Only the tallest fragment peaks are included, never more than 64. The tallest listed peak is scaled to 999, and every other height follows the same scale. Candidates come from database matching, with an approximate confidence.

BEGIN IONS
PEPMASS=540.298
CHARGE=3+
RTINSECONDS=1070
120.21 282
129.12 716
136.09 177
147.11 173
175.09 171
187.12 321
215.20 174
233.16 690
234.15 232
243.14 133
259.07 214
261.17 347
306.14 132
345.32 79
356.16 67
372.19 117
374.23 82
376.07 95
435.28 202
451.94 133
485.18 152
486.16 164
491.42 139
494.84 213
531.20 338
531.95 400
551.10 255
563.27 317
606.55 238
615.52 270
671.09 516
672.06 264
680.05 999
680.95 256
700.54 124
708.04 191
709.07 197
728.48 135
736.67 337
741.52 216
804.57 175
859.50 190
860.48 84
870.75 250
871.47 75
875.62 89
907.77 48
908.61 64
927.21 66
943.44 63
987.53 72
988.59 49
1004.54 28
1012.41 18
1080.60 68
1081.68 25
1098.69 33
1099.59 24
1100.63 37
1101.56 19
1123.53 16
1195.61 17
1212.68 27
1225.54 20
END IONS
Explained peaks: 147.11 [y1 +K], 374.23 [y3 +LN], 859.50 [y7], 987.53 [y8 +K], 1100.63 [y9 +I], 551.10 [y9++], 615.52 [y10++ +E], 736.67 [y12++ +LE], 129.12 [y1-H2O], 356.16 [y3-H2O], 1212.68 [y10-NH3], 606.55 [y10-H2O++], 233.16 [a2], 243.14 [b2-H2O or y2-H2O], 261.17 [y2 or b2], 671.09 [b11-H2O++ or y11-H2O++], 680.05 [y11++ or b11++], 120.21 [immonium F], 860.48 [y7 iso1], 988.59 [y8 iso1], 1101.56 [y9 iso1]
Best hit: FLEEIKNQDKLNK - firm, 99%
Theoretical neutral mass: 1617.8726 Da | Intensity explained: 47% | Bond coverage: 7 of 12 | Protein match: Centriolin (Cntrl, A2AL36) | Position in protein: 296-308 | Organism: Mus musculus | Neutral mass: 1617.872 Da

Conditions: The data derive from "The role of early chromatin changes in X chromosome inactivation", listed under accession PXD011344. The sample material stems from Mus musculus. Protein digestion was performed with trypsin. Instrument and fragmentation method: Orbitrap Fusion, HCD. MS2 resolution: low (0.5 m/z tolerance).